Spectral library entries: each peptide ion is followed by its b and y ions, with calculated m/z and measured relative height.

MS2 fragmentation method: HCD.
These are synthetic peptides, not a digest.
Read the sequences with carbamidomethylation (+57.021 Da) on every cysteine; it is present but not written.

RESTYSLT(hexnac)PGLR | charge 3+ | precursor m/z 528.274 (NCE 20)
175.119,3 "y1"
221.642,21 "y4++"
362.667,8 "b6++"
419.209,14 "b7++"
442.277,100 "y4"
637.294,6 "b5"
724.326,16 "b6"
746.404,6 "y5"
837.410,22 "b7"

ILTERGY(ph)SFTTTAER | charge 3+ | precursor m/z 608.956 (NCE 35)
175.119,30 "y1"
227.175,15 "b2"
304.162,7 "y2"
328.223,1 "b3"
375.199,14 "y3"
476.246,29 "y4"
577.294,39 "y5"
678.342,31 "y6"
684.801,13 "y11++"
749.322,2 "y12++"
799.846,100 "y13++"
825.410,7 "y7"
825.874,2 "b14++"
856.388,45 "y14++"
912.442,8 "y8"
1000.450,4 "b8"
1147.518,4 "b9"
1212.493,7 "y10"

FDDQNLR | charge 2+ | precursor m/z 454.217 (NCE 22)
175.119,11 "y1"
263.103,43 "b2"
288.203,6 "y2"
323.169,4 "y5++"
378.130,10 "b3"
380.683,1 "y6++"
402.246,16 "y3"
506.188,3 "b4"
530.305,17 "y4"
620.231,2 "b5"
645.331,100 "y5"
733.315,2 "b6"
760.358,70 "y6"

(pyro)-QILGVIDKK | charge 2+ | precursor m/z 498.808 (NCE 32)
147.113,17 "y1"
225.123,6 "b2"
275.208,72 "y2"
301.697,3 "y5++"
330.208,20 "y6++"
338.207,42 "b3"
386.750,56 "y7++"
390.235,31 "y3"
395.229,57 "b4"
443.292,1 "y8++"
494.297,20 "b5"
503.319,73 "y4"
602.387,20 "y5"
607.381,2 "b6"
659.409,100 "y6"
772.493,16 "y7"

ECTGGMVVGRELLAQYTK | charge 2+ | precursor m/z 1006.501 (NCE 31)
147.113,60 "y1"
248.160,100 "y2"
290.081,20 "b2"
411.224,100 "y3"
539.282,40 "y4"
610.320,80 "y5"
723.404,40 "y6"
737.363,20 "b14++"
801.392,20 "b15++"
861.964,40 "y16++"
941.979,40 "y17++"
1176.514,20 "b11"
1178.653,60 "y10"
1277.721,40 "y11"
1289.598,40 "b12"
1376.790,40 "y12"
1402.682,80 "b13"
1473.719,100 "b14"
1601.777,100 "b15"
1621.873,20 "y15"
1722.921,20 "y16"
1764.841,60 "b16"

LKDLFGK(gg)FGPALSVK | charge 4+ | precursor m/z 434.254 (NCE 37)
147.113,96 "y1"
223.652,3 "y4++"
242.186,20 "b2"
246.181,41 "y2"
307.697,18 "y6++"
333.213,100 "y3"
357.213,44 "b3"
446.297,65 "y4"
470.297,20 "b4"
517.334,59 "y5"
614.387,28 "y6"
617.366,11 "b5"
671.409,37 "y7"
674.387,6 "b6"
689.398,3 "y12++"
818.477,35 "y8"
916.525,5 "b7"

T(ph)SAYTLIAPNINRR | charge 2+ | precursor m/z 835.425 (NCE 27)
175.119,6 "y1"
340.090,2 "b3"
420.744,3 "y7++"
477.286,4 "y8++"
533.828,6 "y9++"
584.352,8 "y10++"
665.883,13 "y11++"
701.402,10 "y12++"
744.918,100 "y13++"
769.443,12 "y6"
840.480,11 "y7"
953.564,4 "y8"

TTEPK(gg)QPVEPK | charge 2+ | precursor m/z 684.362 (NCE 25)
147.113,5 "y1"
203.103,9 "b2"
244.166,29 "y2"
332.145,6 "b3"
373.208,6 "y3"
470.267,2 "y7++"
518.793,100 "y8++"
569.329,20 "y5"
583.314,16 "y9++"
633.838,4 "y10++"
697.388,7 "y6"
799.394,8 "b6"
995.516,4 "b8"
1036.579,39 "y8"
1124.558,16 "b9"
1165.621,8 "y9"

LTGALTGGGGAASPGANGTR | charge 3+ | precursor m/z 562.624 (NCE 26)
215.139,100 "b2"
272.160,8 "b3"
333.188,8 "y3"
336.675,66 "y7++"
343.198,90 "b4"
380.191,16 "y8++"
447.231,10 "y4"
456.282,26 "b5"
518.268,8 "y5"
536.760,4 "y13++"
565.271,10 "y14++"
575.290,32 "y6"
614.351,6 "b7"
615.795,36 "y15++"
672.342,84 "y7"
736.366,42 "y18++"
759.374,20 "y8"
785.415,10 "b10"
786.890,10 "y19++"
830.411,16 "y9"
856.452,10 "b11"
901.449,6 "y10"
927.489,10 "b12"
1014.521,6 "b13"
1015.492,6 "y12"
1072.513,6 "y13"
1129.534,12 "y14"

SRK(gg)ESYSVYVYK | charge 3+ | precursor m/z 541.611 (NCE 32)
147.113,31 "y1"
244.140,9 "b2"
286.658,3 "y4++"
308.164,5 "b4++"
310.176,83 "y2"
351.680,9 "b5++"
409.245,31 "y3"
433.212,6 "b6++"
461.239,4 "y7++"
476.728,9 "b7++"
486.278,4 "b3"
526.262,5 "b8++"
572.308,93 "y4"
607.794,4 "b9++"
615.321,27 "b4"
657.328,3 "b10++"
671.376,45 "y5"
702.353,30 "b5"
758.408,100 "y6"
768.396,6 "y11++"
865.416,13 "b6"
921.472,24 "y7"
952.448,17 "b7"
1008.504,13 "y8"
1051.517,6 "b8"